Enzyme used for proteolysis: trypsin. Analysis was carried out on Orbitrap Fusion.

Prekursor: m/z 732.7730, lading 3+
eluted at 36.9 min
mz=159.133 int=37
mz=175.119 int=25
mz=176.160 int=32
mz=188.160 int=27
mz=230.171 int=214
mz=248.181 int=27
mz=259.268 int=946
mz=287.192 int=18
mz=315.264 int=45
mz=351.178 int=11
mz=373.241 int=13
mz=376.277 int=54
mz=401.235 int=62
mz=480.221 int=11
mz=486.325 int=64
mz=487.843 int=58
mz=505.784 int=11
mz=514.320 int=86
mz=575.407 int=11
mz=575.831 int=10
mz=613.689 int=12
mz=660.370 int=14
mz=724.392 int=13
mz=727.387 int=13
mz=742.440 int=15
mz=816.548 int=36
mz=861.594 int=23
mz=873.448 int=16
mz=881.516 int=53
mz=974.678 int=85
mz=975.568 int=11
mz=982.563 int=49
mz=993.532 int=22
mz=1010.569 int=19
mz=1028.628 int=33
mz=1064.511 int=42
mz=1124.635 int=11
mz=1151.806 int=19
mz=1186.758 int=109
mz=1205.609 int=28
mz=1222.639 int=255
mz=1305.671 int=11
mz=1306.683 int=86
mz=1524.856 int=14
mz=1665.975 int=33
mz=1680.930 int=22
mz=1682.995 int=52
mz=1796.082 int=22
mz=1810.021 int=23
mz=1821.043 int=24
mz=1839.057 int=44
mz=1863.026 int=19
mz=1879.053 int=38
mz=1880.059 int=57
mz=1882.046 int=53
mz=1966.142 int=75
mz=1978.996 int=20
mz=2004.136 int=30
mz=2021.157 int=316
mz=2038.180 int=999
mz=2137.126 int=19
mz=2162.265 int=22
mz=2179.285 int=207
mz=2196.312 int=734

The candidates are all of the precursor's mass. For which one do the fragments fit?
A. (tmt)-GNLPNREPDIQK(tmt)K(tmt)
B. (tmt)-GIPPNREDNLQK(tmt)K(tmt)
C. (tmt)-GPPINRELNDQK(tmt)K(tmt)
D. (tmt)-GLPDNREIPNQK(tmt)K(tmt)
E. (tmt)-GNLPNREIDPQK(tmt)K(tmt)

A, (tmt)-GNLPNREPDIQK(tmt)K(tmt).

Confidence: secure, 99%
Ion assignments:
p: 2196.31
b9: 1222.64
cleaved tag: 230.17
y6: 1186.76
b3: 514.32
y4: 974.68
a3: 486.33
b2: 401.24
y4(2+): 487.84
y1: 376.28
b6: 881.52
y10: 1683.00
a7: 982.56
y10-17: 1665.98
b9-17: 1205.61
b12: 1821.04
y3: 861.59
b7-17: 993.53
y11: 1796.08
b7: 1010.57
b1: 287.19
a2: 373.24
b7(2+): 505.78